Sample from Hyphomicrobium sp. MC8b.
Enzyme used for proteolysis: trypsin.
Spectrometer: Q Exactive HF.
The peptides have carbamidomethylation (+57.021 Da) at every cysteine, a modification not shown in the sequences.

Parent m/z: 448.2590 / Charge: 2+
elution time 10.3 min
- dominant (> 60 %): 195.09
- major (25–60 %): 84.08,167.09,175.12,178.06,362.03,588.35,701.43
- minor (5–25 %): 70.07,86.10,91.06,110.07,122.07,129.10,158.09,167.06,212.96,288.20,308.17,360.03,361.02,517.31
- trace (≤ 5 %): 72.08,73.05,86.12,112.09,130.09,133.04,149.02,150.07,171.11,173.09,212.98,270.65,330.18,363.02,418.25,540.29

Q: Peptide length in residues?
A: Number of residues: 9.

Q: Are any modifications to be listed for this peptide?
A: No modification to report.

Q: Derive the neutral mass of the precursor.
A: 894.503 Da = 2 × (m/z − 1.00728).

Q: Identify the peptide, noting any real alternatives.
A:
- GHIAVATAR (99%)

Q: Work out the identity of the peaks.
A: 72.08 is imm(V); 86.10 is imm(L/I); 110.07 is imm(H); 112.09 is imm(R-NH3); 158.09 is y1-NH3; 167.09 is a2; 171.11 is internal-AV; 173.09 is internal-AT; 175.12 is y1; 195.09 is b2; 308.17 is b3; 330.18 is y3-NH3; 418.25 is y4; 517.31 is y5; 588.35 is y6; 701.43 is y7

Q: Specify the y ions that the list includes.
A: y1, y4, y5, y6 and y7.